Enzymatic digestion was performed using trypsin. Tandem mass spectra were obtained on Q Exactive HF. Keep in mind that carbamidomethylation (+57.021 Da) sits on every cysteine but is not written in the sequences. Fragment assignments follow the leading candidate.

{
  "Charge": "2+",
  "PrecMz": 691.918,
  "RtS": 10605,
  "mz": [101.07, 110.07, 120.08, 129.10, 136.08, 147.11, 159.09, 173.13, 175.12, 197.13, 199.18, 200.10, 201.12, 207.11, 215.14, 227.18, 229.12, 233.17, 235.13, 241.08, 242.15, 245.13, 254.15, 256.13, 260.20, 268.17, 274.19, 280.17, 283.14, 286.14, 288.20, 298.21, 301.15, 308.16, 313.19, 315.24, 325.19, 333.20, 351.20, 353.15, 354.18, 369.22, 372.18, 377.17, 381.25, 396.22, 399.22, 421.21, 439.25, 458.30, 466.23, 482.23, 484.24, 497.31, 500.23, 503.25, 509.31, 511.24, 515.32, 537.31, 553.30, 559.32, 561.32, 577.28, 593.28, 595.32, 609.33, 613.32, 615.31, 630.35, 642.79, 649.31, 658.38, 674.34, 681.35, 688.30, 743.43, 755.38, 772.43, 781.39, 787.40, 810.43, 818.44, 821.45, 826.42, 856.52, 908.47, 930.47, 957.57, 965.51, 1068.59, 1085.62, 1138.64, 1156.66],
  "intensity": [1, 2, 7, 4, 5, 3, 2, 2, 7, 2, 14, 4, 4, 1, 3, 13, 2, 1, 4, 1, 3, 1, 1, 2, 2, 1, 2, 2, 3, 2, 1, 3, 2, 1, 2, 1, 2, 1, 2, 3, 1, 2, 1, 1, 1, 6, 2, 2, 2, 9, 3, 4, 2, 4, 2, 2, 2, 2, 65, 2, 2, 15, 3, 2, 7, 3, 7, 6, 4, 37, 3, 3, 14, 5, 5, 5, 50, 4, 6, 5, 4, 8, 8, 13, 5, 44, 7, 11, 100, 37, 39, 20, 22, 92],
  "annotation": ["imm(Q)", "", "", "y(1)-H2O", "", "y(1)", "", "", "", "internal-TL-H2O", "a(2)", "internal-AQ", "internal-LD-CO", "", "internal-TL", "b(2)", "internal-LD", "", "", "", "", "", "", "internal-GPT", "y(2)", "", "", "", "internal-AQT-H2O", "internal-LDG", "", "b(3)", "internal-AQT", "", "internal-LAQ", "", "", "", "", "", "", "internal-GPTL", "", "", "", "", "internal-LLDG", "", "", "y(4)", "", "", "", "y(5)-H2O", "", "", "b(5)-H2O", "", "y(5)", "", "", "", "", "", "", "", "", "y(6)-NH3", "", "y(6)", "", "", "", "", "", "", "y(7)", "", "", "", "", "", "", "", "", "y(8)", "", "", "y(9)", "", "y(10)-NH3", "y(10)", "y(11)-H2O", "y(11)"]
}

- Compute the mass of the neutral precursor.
  It comes to 1381.821 Da, via (m/z − 1.00728) × 2.

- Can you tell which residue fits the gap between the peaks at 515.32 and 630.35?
  The match is aspartate (D): gap 115.03, residue mass 115.03.

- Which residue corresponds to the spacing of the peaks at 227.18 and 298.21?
  The step is 71.03; alanine (A) has residue mass 71.04 and matches it.

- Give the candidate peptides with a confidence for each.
  LLAQTLLDGPTLK, firm, 99%

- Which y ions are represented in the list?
  y1, y2, y4, y5, y6, y7, y8, y9, y10 and y11.

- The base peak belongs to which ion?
  At m/z 957.57: y(9), corresponding to the last 9 residues (TLLDGPTLK), charge 1+.